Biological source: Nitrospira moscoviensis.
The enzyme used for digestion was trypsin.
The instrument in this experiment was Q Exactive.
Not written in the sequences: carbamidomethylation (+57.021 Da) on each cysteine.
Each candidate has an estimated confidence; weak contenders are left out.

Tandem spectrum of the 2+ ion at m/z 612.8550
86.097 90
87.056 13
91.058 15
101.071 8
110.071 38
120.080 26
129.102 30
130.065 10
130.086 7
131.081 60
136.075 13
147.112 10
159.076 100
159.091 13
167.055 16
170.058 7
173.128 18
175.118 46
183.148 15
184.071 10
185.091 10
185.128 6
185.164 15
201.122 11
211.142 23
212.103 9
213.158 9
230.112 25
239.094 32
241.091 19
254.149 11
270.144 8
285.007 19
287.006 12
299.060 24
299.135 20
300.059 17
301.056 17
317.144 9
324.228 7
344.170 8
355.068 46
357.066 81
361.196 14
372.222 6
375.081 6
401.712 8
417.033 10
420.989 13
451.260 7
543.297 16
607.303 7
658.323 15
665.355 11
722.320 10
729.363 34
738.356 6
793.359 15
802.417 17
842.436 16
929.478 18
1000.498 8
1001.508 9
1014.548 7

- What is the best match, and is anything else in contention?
  #1 LPLVHVDLYR - firm, 99%

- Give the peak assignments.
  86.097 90 imm L/I
87.056 13 ?
91.058 15 ?
101.071 8 ?
110.071 38 imm H
120.080 26 ?
129.102 30 ?
130.065 10 ?
130.086 7 ?
131.081 60 ?
136.075 13 imm Y
147.112 10 ?
159.076 100 ?
159.091 13 ?
167.055 16 ?
170.058 7 ?
173.128 18 ?
175.118 46 y1
183.148 15 a2
184.071 10 ?
185.091 10 ?
185.128 6 ?
185.164 15 ?
201.122 11 ?
211.142 23 b2
212.103 9 ?
213.158 9 ?
230.112 25 ?
239.094 32 ?
241.091 19 ?
254.149 11 ?
270.144 8 ?
285.007 19 ?
287.006 12 ?
299.060 24 ?
299.135 20 ?
300.059 17 ?
301.056 17 ?
317.144 9 ?
324.228 7 b3
344.170 8 ?
355.068 46 ?
357.066 81 ?
361.196 14 ?
372.222 6 ?
375.081 6 ?
401.712 8 y6 2+
417.033 10 ?
420.989 13 ?
451.260 7 y3
543.297 16 ?
607.303 7 ?
658.323 15 ?
665.355 11 y5
722.320 10 ?
729.363 34 ?
738.356 6 ?
793.359 15 ?
802.417 17 y6
842.436 16 ?
929.478 18 ?
1000.498 8 ?
1001.508 9 ?
1014.548 7 ?
Probable co-eluting peptide: SAASLADM[+15.9949]VWR [z=2] - 159.08 is b2; 230.11 is b3; 317.14 is b4; 361.20 is y2; 607.30 is y4; 722.32 is y5; 793.36 is y6